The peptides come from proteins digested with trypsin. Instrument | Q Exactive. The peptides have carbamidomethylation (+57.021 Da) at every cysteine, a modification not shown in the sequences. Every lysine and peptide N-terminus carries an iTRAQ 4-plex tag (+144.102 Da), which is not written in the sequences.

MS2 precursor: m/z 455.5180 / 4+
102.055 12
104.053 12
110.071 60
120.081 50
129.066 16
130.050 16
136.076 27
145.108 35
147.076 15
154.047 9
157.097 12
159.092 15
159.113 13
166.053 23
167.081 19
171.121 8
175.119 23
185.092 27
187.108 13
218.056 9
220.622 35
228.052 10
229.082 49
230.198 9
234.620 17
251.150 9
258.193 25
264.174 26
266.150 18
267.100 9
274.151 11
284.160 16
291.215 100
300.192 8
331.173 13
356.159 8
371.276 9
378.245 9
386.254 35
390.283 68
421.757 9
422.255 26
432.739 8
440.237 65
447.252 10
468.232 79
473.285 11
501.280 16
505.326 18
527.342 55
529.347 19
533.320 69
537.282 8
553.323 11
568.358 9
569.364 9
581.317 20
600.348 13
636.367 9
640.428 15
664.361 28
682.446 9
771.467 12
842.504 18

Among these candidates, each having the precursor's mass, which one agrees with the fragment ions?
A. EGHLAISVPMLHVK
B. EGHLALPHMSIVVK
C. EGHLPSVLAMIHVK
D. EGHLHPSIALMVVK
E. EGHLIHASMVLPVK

(C)

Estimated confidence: almost certain, 99%
Marked peaks: y1 (291.215), y2 (390.283), y3 (527.342), y3++ (264.174), y4 (640.428), y5 (771.467), y6 (842.504), y6++ (421.757), b1 (274.151), b2 (331.173), b3 (468.232), b3++ (234.620), b4 (581.317), b7++ (432.739), a3 (440.237), a4 (553.323), PS-CO internal (157.097), SV-CO internal (159.113), PS-H2O internal (167.081), PS internal (185.092), SV internal (187.108), HL internal (251.150), PSV-H2O internal (266.150), PSV internal (284.160), SVL internal (300.192), Imm-E (102.055), Imm-M (104.053), Imm-H (110.071), cleaved tag (145.108)